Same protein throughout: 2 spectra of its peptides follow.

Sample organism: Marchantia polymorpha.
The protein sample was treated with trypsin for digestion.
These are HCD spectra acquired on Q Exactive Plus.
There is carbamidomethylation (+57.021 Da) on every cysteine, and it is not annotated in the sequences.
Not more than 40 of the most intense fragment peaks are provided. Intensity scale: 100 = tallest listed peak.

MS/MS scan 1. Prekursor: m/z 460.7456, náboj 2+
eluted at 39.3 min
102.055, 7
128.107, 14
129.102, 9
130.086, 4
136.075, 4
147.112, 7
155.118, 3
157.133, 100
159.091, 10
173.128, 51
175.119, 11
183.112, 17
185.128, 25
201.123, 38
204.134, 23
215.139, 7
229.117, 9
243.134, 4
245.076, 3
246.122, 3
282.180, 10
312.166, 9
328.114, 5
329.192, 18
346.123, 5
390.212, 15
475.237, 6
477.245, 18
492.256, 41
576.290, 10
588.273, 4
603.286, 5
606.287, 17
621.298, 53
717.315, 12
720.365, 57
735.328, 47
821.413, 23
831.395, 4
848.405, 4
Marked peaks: 720.365 is y6, 621.298 is y5, 173.128 is a2, 492.256 is y4, 201.123 is b2, 821.413 is y7, 329.192 is y3, 183.112 is b2-H2O, 175.119 is y1, 282.180 is b3-H2O, 229.117 is internal VE, 312.166 is y3-NH3, 102.055 is imm E, 603.286 is y5-H2O, 136.075 is imm Y
Peptide candidates: {"VTVEYPGR": 0.99}
Apparently also in the isolation window: ALEESWGK (2+, m/z 460.23): 147.112 is y1, 185.128 is b2, 204.134 is y2, 390.212 is y3, 477.245 is y4, 606.287 is y5, 735.328 is y6

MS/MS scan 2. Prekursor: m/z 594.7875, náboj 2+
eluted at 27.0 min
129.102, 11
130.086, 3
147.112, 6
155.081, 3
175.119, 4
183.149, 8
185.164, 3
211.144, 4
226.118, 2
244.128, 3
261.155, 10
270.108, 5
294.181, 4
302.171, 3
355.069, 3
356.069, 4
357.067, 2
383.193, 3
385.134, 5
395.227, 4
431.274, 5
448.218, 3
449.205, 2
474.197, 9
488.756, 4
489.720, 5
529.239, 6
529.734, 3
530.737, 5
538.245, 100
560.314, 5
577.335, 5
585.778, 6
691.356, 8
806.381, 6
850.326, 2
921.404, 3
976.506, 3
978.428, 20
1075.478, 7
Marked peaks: 538.245 is y10++, 978.428 is y9, 129.102 is y1-H2O, 691.356 is y6, 183.149 is a2, 1075.478 is y10, 529.239 is y10-H2O++, 147.112 is y1, 806.381 is y7, 585.778 is precursor-H2O++, 385.134 is internal PGDD, 270.108 is internal PGD, 560.314 is y5, 431.274 is y4, 489.720 is y9++, 211.144 is b2, 529.734 is y10-NH3++, 921.404 is y8, 130.086 is y1-NH3, 155.081 is internal PG, 383.193 is b4
Peptide candidates: {"LPGDDMEAGRK": 0.99}

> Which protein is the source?
Amidohydrolase-related domain-containing protein (MARPO_0025s0022, A0A2R6XB83).

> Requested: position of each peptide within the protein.
LPGDDMEAGRK (116-126), VTVEYPGR (138-145).

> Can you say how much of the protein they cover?
The protein has 393 residues and they cover 19 of them (5%).